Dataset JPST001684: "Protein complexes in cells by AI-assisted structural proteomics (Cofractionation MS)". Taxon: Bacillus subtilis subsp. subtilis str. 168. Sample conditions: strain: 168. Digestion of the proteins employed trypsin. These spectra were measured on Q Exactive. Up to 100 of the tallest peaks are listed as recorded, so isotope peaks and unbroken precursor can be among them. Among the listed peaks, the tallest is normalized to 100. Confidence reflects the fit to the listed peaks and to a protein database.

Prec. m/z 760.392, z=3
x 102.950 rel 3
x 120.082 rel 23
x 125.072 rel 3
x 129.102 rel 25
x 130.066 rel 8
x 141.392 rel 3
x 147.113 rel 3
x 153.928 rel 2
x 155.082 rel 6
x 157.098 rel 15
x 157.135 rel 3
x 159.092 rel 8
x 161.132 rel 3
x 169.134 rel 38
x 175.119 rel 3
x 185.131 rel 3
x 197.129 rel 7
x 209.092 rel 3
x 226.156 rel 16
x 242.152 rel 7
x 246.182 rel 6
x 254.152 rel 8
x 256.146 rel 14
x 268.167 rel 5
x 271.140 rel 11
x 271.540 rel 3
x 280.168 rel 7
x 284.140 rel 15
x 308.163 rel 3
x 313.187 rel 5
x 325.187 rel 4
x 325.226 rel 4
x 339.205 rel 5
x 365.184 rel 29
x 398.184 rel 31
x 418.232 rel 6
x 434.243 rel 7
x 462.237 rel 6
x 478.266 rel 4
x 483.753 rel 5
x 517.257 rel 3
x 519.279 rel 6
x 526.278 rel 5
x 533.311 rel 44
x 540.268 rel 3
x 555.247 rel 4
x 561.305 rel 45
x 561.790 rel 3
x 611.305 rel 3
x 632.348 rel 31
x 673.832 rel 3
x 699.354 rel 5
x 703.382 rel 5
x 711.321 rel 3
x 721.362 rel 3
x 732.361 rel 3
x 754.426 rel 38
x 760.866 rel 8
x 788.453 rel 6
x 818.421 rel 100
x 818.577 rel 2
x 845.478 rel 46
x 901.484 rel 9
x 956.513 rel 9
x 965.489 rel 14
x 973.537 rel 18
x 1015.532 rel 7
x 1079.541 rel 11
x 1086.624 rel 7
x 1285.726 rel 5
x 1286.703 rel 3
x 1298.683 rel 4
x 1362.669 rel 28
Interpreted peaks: y1+ 175.119, y6+ 721.362, y7+ 818.421, y8+ 965.489, y9+ 1079.541, y9++ 540.268, y11+ 1362.669, y12++ 732.361, b2+ 209.092, b3+ 308.163, b4+ 365.184, b5+ 462.237, b6+ 561.305, b7+ 632.348, b8+ 703.382, y7-CH4SO+ 754.426, y9-CH4SO+ 1015.532, a3+ 280.168, a5+ 434.243, a6+ 533.311, internal-VAA 242.152, internal-PVG 254.152, internal-PVA 268.167, internal-GPVA 325.187, internal-PVAA 339.205, internal-PWN 398.184, imm. F 120.082, imm. W 159.092
Top candidate: [-17.0265]-QPVGPVAAITPWNFPNAM[+15.9949]ITR
Conf.: confident
Modifications: cyclisation to pyroglutamate on the N-terminus and oxidation on M18
Explained intensity: 57%
Backbone bonds with an ion: 14 of 20
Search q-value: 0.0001
Protein: Succinate-semialdehyde dehydrogenase [NADP(+)] (gabD, P94428)
Protein positions: 122-142
Taxon: Bacillus subtilis
Order not shown by the fragments: Q1-P2, P11-W12, N16-T20